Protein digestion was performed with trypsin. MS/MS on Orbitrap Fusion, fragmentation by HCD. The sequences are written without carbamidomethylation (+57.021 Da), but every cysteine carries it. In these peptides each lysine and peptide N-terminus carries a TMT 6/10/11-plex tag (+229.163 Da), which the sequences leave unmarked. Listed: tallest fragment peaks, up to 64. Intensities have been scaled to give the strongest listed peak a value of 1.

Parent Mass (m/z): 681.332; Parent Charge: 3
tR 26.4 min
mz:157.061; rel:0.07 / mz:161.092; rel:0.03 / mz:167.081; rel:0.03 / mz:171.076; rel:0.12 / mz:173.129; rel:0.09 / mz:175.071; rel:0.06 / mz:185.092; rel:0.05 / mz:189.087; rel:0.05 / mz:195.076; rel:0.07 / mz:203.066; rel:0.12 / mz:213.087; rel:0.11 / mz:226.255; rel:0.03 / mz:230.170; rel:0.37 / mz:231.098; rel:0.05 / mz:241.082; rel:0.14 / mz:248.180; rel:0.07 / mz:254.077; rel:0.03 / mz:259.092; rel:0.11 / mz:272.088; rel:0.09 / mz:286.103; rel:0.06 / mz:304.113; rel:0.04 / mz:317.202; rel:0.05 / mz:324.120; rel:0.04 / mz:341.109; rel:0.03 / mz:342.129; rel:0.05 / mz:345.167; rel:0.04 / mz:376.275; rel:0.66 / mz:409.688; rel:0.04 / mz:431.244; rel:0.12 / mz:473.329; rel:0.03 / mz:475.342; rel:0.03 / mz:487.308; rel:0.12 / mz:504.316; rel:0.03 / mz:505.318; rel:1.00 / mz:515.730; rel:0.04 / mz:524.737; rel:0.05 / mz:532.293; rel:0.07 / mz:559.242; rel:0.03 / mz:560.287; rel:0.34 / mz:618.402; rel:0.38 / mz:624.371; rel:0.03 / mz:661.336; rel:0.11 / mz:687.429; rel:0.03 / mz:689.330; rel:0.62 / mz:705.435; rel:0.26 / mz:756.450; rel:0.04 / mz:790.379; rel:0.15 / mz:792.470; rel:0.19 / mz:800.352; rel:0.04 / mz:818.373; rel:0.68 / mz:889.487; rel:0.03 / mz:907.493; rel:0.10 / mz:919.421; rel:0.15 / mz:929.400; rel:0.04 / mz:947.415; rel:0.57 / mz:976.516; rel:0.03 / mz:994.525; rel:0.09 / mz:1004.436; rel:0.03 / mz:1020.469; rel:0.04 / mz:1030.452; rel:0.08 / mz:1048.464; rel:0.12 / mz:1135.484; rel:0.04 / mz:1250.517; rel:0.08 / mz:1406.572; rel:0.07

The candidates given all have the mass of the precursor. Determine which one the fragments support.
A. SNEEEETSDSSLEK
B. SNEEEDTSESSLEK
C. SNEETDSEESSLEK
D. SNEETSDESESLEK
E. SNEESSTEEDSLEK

SNEEEETSDSSLEK, choice A. Looking at matched b and y ions, we get 15 for A, 11 for B, 11 for C, 9 for D and 8 for E.

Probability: 0.99
Ions assigned: 157.061 [int(SS-18)], 161.092 [int(TS-28)], 171.076 [int(TS-18)], 175.071 [int(SS)], 189.087 [int(TS)], 203.066 [int(SD)], 213.087 [int(ET-18)], 230.170 [tag ion], 231.098 [int(ET)], 241.082 [int(EE-18)], 259.092 [int(EE)], 286.103 [int(TSD-18)], 304.113 [int(TSD)], 317.202 [b(1)], 376.275 [y(1)], 431.244 [b(2)], 487.308 [y(2)-18], 505.318 [y(2)], 532.293 [a(3)], 560.287 [b(3)], 618.402 [y(3)], 661.336 [a(4)], 687.429 [y(4)-18], 689.330 [b(4)], 705.435 [y(4)], 790.379 [a(5)], 792.470 [y(5)], 818.373 [b(5)], 889.487 [y(6)-18], 907.493 [y(6)], 919.421 [a(6)], 929.400 [b(6)-18], 947.415 [b(6)], 976.516 [y(7)-18], 994.525 [y(7)], 1020.469 [a(7)], 1030.452 [b(7)-18], 1048.464 [b(7)], 1250.517 [b(9)], 1406.572 [b(11)-18]